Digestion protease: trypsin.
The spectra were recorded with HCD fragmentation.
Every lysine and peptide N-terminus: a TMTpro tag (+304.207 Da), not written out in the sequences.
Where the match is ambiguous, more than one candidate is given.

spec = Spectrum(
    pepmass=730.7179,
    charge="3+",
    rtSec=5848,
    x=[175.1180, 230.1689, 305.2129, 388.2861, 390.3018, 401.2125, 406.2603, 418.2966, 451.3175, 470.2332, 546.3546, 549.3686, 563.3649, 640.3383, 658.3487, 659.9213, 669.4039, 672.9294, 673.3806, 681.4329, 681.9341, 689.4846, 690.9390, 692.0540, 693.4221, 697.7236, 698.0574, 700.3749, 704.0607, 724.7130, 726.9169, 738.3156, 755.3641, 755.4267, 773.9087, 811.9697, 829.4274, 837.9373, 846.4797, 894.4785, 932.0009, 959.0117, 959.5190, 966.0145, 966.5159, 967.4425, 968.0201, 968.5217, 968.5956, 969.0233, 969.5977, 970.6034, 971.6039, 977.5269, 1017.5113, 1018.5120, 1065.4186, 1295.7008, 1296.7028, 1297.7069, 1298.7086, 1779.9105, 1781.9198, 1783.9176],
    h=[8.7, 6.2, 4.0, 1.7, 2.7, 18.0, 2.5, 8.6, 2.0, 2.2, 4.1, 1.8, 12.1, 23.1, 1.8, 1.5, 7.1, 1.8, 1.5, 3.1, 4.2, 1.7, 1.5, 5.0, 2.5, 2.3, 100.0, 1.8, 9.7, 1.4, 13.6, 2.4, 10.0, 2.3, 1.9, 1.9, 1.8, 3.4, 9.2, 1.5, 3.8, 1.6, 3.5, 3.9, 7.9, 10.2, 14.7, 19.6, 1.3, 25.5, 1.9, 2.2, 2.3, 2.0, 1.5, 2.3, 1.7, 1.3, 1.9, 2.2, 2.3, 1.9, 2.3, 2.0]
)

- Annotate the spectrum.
  698.06: precursor-H3PO4+++, 640.34: y6-H3PO4, 401.21: y3, 726.92: b7++, 563.36: b4++, 967.44: y9-H3PO4, 755.36: y7-H3PO4, 846.48: b10-H3PO4++, 175.12: y1, 418.30: b1, 669.40: b6++, 546.35: b2, 305.21: whole tag, 959.52: b12-H3PO4++, 837.94: y12-H3PO4++, 390.30: a1, 693.42: b3, 738.32: y6, 755.43: b8++, 470.23: y4-H3PO4, 811.97: b9++, 773.91: y11-H3PO4++, 700.37: y10-H3PO4++, 1065.42: y9, 724.71: precursor-H2O+++

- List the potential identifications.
  IQFKPDDGIS[Phospho]PER, secure

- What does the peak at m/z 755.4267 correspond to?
  m/z 755.4267 is labelled b8++, which refers to the first 8 residues (IQFKPDDG), charge 2+.

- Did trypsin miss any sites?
  No, none.

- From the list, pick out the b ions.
  b1, b2, b3, b4, b6, b7, b8 and b9.

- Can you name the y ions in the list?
  y1, y3, y6 and y9.